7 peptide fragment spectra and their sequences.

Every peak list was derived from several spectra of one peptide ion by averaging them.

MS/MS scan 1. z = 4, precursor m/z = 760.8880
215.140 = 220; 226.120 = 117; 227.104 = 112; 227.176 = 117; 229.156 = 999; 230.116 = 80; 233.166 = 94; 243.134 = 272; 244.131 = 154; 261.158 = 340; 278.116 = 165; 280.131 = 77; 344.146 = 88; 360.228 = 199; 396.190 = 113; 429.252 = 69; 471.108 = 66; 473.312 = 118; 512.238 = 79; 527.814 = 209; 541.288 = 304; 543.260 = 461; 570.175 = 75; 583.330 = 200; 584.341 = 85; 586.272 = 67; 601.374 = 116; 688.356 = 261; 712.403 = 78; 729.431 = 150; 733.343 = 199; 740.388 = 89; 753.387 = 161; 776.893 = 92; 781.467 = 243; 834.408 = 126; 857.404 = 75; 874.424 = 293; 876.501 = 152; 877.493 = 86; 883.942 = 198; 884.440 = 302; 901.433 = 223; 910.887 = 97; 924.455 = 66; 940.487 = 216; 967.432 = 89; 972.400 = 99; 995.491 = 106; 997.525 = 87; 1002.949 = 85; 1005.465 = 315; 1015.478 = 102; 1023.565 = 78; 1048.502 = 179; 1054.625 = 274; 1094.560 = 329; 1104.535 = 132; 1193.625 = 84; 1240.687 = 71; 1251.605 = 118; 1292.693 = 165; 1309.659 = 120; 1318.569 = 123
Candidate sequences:
1) IEVEDFPAFILVDDKGNDFFQQIVNK | 0.99
Organism: Escherichia coli
Assignments: [(215.140, "a2"), (243.134, "b2"), (244.131, "y2-NH3"), (261.158, "y2"), (344.146, "internal VED"), (360.228, "y3"), (429.252, "internal PAFI"), (473.312, "y4"), (584.341, "y5-NH3"), (586.272, "b5"), (601.374, "y5"), (712.403, "y6-NH3"), (729.431, "y6"), (733.343, "b6"), (776.893, "y13²⁺"), (834.408, "y14²⁺"), (876.501, "y7"), (877.493, "y7 13C"), (883.942, "y15²⁺"), (884.440, "y15²⁺ 13C"), (901.433, "b8"), (940.487, "y16²⁺"), (1023.565, "y8"), (1048.502, "b9"), (1309.659, "y11")]

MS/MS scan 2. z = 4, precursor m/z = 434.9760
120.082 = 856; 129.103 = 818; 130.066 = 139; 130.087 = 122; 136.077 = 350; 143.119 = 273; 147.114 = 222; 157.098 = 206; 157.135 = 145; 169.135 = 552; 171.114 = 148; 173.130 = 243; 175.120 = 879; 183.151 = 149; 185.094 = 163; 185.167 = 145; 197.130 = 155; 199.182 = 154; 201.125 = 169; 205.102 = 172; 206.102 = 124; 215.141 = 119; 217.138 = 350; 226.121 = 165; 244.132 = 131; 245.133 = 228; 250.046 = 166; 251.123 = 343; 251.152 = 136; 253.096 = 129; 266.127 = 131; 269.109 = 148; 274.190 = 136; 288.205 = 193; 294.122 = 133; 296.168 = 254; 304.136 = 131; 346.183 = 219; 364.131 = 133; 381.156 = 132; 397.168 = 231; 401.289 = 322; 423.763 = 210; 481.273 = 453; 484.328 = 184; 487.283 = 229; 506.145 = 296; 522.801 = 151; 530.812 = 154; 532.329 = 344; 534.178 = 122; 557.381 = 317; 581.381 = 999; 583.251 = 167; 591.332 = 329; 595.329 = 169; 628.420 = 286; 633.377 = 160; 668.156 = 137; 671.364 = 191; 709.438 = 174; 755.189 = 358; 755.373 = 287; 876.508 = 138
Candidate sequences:
1) IMTMAVEDHQPPLVR | 0.99
Organism: Escherichia coli
Assignments: [(175.120, "y1"), (217.138, "a2"), (245.133, "b2"), (274.190, "y2"), (304.136, "internal TMA"), (346.183, "b3"), (381.156, "internal DHQ"), (423.763, "y7²⁺"), (481.273, "y8²⁺"), (484.328, "y4"), (581.381, "y5"), (595.329, "y10²⁺"), (709.438, "y6")]

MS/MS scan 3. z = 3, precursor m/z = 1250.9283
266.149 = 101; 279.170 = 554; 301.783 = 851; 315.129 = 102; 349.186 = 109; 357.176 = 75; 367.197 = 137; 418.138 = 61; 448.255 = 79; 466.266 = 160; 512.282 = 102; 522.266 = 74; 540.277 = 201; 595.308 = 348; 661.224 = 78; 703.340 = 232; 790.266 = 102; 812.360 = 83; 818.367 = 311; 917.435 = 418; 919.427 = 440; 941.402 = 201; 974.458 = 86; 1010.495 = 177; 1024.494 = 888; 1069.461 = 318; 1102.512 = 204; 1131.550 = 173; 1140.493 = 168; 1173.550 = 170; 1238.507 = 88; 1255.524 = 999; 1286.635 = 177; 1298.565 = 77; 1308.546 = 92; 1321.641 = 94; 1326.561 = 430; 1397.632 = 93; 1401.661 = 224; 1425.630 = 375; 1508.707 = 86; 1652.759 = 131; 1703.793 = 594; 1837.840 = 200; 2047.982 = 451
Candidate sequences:
1) ITTSHYDVGGAAIDNHGQPLPPATVEGC(cam)EQADAVLF | 0.90
Organism: Escherichia coli
Assignments: [(266.149, "internal PPA"), (279.170, "y2"), (315.129, "internal QAD"), (357.176, "internal ADAV"), (367.197, "internal PPAT"), (418.138, "internal C(cam)EQ"), (466.266, "internal PPATV"), (512.282, "a5"), (522.266, "b5-H2O"), (540.277, "b5"), (595.308, "internal PPATVE"), (703.340, "b6"), (818.367, "b7"), (917.435, "b8"), (919.427, "b18²⁺"), (974.458, "b9"), (1024.494, "b20²⁺"), (1102.512, "b11"), (1173.550, "b12"), (1286.635, "b13"), (1321.641, "b26²⁺"), (1401.661, "b14"), (1652.759, "b16"), (1703.793, "y16"), (1837.840, "b18"), (2047.982, "b20")]

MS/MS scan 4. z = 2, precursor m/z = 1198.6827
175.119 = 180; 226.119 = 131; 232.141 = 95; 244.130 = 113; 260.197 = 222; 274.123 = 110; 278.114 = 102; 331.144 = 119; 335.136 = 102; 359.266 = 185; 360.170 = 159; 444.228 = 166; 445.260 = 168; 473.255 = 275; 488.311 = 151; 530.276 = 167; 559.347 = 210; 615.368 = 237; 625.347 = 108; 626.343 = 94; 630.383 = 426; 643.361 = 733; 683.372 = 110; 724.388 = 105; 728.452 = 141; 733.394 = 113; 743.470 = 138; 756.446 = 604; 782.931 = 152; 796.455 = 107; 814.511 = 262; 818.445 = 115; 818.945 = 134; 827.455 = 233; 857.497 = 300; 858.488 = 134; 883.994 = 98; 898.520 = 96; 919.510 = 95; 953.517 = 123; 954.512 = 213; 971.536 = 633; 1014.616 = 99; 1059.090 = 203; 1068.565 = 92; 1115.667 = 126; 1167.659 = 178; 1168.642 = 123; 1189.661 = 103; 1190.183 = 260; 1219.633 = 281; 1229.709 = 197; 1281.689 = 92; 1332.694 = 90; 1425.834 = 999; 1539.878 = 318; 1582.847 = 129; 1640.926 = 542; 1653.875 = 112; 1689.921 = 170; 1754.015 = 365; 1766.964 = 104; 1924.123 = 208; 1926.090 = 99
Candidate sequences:
1) KAC(cam)IGIITNPVNTTVAIAAEVLK | 0.99
Organism: Escherichia coli
Assignments: [(260.197, "y2"), (274.123, "internal C(cam)I"), (331.144, "internal C(cam)IG"), (359.266, "y3"), (360.170, "b3"), (444.228, "internal C(cam)IGI"), (445.260, "a4"), (473.255, "b4"), (488.311, "y4"), (530.276, "b5"), (559.347, "y5"), (615.368, "y12²⁺"), (625.347, "b6-H2O"), (626.343, "b6-NH3"), (630.383, "y6"), (643.361, "b6"), (683.372, "b13-NH3²⁺"), (728.452, "a7"), (733.394, "b14-H2O²⁺"), (743.470, "y7"), (756.446, "b7"), (782.931, "b15-H2O²⁺"), (814.511, "y8"), (818.445, "b16-H2O²⁺"), (818.945, "b16-NH3²⁺"), (827.455, "b16²⁺"), (857.497, "b8"), (858.488, "b8 13C"), (883.994, "b17²⁺"), (919.510, "b18²⁺"), (953.517, "b9-H2O"), (954.512, "b9-NH3"), (971.536, "b9"), (1014.616, "y10"), (1115.667, "y11"), (1167.659, "b11"), (1189.661, "precursor-H2O²⁺"), (1190.183, "precursor-NH3²⁺"), (1229.709, "y12"), (1281.689, "b12"), (1425.834, "y14"), (1539.878, "y15"), (1582.847, "b15"), (1640.926, "y16"), (1653.875, "b16"), (1754.015, "y17"), (1766.964, "b17"), (1924.123, "y19")]

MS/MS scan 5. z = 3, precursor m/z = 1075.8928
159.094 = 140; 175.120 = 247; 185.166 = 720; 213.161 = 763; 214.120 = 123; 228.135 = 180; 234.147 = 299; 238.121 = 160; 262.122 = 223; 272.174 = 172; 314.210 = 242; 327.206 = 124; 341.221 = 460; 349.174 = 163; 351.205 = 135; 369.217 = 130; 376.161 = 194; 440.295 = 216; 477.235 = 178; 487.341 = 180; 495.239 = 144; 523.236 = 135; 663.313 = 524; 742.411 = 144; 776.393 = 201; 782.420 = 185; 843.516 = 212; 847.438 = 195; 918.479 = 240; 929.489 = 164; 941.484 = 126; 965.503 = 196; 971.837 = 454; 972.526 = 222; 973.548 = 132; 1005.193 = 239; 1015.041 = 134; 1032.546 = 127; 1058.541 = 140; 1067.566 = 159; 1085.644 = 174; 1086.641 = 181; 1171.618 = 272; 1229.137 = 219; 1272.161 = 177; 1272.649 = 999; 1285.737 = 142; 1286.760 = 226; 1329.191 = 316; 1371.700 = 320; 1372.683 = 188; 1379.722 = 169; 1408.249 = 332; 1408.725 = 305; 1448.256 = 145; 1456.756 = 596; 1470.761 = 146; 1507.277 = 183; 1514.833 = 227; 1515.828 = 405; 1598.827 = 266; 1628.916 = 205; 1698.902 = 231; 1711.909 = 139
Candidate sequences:
1) IVTPGTISDEALLQERQDN(deam)LLAAIWQDSK | 0.99
Organism: Escherichia coli
Assignments: [(159.094, "Imm-W"), (185.166, "a2"), (213.161, "b2"), (234.147, "y2"), (314.210, "b3"), (349.174, "y3"), (369.217, "internal PGTI"), (477.235, "y4"), (663.313, "y5"), (776.393, "y6"), (847.438, "y7"), (918.479, "y8"), (1005.193, "y27³⁺"), (1015.041, "y17²⁺"), (1032.546, "b19-H2O²⁺"), (1171.618, "y20²⁺"), (1229.137, "y21²⁺"), (1272.649, "y22²⁺"), (1329.191, "y23²⁺"), (1379.722, "y24²⁺"), (1408.249, "y25²⁺"), (1448.256, "y26-NH3²⁺"), (1456.756, "y26²⁺"), (1507.277, "y27²⁺")]

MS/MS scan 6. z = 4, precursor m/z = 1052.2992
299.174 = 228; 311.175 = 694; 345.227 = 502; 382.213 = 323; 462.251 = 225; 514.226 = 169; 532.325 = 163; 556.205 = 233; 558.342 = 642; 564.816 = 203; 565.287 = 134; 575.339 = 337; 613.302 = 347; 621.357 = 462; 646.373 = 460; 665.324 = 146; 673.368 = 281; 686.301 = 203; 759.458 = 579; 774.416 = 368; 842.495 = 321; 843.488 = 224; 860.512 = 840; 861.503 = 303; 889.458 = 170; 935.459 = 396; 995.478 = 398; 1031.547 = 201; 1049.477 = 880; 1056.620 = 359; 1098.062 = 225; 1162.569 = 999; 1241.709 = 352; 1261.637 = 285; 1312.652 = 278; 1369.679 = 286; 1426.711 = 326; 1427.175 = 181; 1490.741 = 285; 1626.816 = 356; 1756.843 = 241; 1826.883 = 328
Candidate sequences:
1) INPHIAITPVN(deam)ALLDDAELAALIAEHDLVLDC(cam)TDNVAVR | 0.90
Organism: Escherichia coli
Assignments: [(345.227, "y3"), (462.251, "b4"), (532.325, "internal PHIAI"), (558.342, "y5"), (575.339, "b5"), (646.373, "b6"), (673.368, "y6"), (759.458, "b7"), (774.416, "y7"), (842.495, "b8-H2O"), (843.488, "b8-NH3"), (860.512, "b8"), (861.503, "b8 13C"), (1049.477, "y9"), (1056.620, "b10"), (1098.062, "y20²⁺"), (1162.569, "y10"), (1261.637, "y11"), (1369.679, "y25²⁺"), (1626.816, "y14"), (1826.883, "y16")]

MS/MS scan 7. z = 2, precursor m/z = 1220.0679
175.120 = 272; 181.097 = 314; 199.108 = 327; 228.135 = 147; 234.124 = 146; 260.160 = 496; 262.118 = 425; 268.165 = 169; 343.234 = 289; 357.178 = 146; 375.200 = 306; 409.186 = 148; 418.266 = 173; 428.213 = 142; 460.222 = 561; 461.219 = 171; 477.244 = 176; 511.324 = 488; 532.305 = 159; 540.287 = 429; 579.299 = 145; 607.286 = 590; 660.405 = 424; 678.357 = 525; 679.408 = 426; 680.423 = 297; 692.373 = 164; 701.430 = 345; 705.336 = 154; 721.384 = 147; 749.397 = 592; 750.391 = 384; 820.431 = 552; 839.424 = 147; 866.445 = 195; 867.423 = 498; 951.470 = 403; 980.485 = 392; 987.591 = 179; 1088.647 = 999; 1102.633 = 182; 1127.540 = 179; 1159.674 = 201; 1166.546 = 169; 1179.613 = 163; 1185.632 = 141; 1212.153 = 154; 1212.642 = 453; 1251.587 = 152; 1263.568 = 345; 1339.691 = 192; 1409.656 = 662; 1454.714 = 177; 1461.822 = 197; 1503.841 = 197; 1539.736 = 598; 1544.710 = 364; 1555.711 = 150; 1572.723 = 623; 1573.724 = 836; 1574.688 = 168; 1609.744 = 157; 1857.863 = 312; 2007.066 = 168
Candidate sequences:
1) INELAHAAMTNQDYPTFN(deam)FLQ | 0.99
Organism: Escherichia coli
Assignments: [(228.135, "b2"), (260.160, "y2"), (357.178, "b3"), (428.213, "internal NELA"), (678.357, "b6"), (705.336, "b13²⁺"), (749.397, "b7"), (750.391, "b7 13C"), (820.431, "b8"), (867.423, "y7"), (951.470, "b9"), (1166.546, "b11"), (1409.656, "b13"), (1544.710, "a14"), (1555.711, "b14-NH3"), (1572.723, "b14"), (1573.724, "b14 13C")]

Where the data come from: The analysed material came from Escherichia coli. The experiment used HCD for fragmentation.